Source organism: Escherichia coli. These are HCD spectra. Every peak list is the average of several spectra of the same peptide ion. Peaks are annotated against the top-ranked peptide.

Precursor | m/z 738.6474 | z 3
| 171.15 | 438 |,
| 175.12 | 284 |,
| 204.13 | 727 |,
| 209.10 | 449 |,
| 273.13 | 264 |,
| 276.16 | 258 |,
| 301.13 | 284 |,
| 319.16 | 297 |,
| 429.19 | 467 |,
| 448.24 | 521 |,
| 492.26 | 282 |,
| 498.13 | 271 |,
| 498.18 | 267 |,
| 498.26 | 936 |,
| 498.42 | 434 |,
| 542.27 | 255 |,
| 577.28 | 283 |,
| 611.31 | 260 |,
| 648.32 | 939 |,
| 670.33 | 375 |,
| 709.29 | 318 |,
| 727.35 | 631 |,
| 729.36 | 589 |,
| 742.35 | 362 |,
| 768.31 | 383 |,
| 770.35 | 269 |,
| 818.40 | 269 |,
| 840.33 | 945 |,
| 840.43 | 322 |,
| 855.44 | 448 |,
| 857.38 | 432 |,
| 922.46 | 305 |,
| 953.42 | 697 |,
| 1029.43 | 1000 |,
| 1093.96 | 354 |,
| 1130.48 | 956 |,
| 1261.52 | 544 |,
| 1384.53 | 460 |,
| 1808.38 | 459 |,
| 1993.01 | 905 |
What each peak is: 492.26 [y4] | 611.31 [b6-H3PO4] | 709.29 [b6] | 742.35 [b7-H3PO4] | 770.35 [y6] | 840.33 [b7] | 855.44 [b8-H3PO4] | 857.38 [y7] | 953.42 [b8] | 1029.43 [y9] | 1130.48 [y10] | 1261.52 [y11]
Sequence: KQS(ph)VDAMLMTGDSYDC(cam)GKK - 90%
Modified residues: phosphorylation on S3 and carbamidomethylation on C16 | Molecular formula: C87H145N24O35PS3 | Share of listed intensity explained: 34% | Bond coverage: 8 of 18 | From protein: UTP--glucose-1-phosphate uridylyltransferase (galF, P0AAB6) | Organism: Escherichia coli | Stretches of unproven order: K1-A6, G11-D12, Y14-D15, C16-K19